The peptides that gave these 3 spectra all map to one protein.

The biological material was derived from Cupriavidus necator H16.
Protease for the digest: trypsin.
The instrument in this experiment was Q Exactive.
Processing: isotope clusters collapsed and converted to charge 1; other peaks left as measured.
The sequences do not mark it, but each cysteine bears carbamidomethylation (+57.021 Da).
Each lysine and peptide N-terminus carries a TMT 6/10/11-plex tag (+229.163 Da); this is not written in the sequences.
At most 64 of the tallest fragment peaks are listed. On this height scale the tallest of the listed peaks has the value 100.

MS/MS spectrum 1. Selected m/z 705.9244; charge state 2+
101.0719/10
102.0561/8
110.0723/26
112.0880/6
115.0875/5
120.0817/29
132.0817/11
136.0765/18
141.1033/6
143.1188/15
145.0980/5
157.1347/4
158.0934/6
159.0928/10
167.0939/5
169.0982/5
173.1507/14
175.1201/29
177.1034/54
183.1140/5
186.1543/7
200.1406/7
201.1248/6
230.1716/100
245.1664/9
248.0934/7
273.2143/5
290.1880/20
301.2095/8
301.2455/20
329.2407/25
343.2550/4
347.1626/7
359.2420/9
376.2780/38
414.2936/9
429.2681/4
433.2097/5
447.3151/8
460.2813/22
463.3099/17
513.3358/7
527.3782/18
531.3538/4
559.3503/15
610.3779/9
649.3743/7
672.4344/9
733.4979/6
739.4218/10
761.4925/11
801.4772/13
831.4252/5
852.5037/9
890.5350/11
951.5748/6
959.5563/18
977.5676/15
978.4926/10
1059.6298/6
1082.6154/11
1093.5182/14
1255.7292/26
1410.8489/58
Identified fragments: {"y1 +K": 376.2780, "y2 +S": 463.3099, "y3 +F": 610.3779, "y4 +E": 739.4218, "y5 +L": 852.5037, "y6 +V": 951.5748, "y7 +M": 1082.6154, "b1 +V": 329.2407, "b2 +M": 460.2813, "b3 +V": 559.3503, "b4 +L": 672.4344, "b5 +E": 801.4772, "a1": 301.2455, "a3": 531.3538, "p": 1410.8489, "E immonium": 102.0561, "F immonium": 120.0817, "cleaved tag": 230.1716}
Potential peptides:
* VMVLEFSK, 99%

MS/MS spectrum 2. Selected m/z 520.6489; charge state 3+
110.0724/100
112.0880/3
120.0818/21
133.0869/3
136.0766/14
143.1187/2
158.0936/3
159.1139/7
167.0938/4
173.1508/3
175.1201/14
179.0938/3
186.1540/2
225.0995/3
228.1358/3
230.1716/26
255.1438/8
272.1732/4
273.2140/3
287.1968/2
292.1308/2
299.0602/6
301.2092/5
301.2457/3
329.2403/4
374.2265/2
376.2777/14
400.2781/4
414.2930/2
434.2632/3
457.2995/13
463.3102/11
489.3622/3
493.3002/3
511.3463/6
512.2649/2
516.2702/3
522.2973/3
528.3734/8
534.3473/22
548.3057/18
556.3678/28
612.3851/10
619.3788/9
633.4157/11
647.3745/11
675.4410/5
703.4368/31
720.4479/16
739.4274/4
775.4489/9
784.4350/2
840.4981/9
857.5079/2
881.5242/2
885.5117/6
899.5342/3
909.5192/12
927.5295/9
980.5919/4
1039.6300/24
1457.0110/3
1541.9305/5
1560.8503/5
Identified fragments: {"y1 +K": 376.2777, "y2 +S": 463.3102, "y3 +A": 534.3473, "y4 +V": 633.4157, "y5 +S": 720.4479, "y6 +H": 857.5079, "b1 +V": 329.2403, "b2 +A": 400.2781, "b3 +G": 457.2995, "b4 +V": 556.3678, "b5 +F": 703.4368, "b6 +H": 840.4981, "b7 +S": 927.5295, "b7-H2O": 909.5192, "a1": 301.2457, "a4": 528.3734, "a5": 675.4410, "a7": 899.5342, "int. HS": 225.0995, "int. AGV": 228.1358, "H immonium": 110.0724, "F immonium": 120.0818, "cleaved tag": 230.1716}
Potential peptides:
* VAGVFHSVASK, 99%

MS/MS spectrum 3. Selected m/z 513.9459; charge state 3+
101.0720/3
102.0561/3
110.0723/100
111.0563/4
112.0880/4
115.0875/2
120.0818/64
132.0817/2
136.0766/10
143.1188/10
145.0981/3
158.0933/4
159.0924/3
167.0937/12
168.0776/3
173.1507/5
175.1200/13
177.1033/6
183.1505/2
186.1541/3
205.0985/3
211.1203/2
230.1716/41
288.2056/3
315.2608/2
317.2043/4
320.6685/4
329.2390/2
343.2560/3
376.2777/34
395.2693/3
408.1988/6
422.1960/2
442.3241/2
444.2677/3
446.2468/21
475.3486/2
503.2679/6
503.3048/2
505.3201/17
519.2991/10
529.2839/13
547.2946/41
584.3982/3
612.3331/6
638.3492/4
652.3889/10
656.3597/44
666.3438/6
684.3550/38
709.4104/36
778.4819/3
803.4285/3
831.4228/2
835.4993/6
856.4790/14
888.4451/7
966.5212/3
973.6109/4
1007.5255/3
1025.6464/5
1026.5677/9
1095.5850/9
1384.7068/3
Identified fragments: {"y1 +K": 376.2777, "y2 +E": 505.3201, "y3 +F": 652.3889, "y4 +G": 709.4104, "y5 +F": 856.4790, "b1 +S": 317.2043, "b2 +E": 446.2468, "b3 +T": 547.2946, "b4 +H": 684.3550, "b5 +F": 831.4228, "b6 +G": 888.4451, "b3-H2O": 529.2839, "b4-H2O": 666.3438, "a3": 519.2991, "a4": 656.3597, "a5": 803.4285, "int. FG-CO": 177.1033, "int. FG": 205.0985, "E immonium": 102.0561, "H immonium": 110.0723, "F immonium": 120.0818, "cleaved tag": 230.1716}
Potential peptides:
* SETHFGFEK, 99%

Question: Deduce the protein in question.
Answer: Ubiquinone/menaquinone biosynthesis C-methyltransferase UbiE (ubiE, Q0KEH6).

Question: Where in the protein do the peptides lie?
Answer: SETHFGFEK (2-10), VAGVFHSVASK (20-30), VMVLEFSK (159-166).

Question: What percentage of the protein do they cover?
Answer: Of 243 residues, they cover 28 (12%).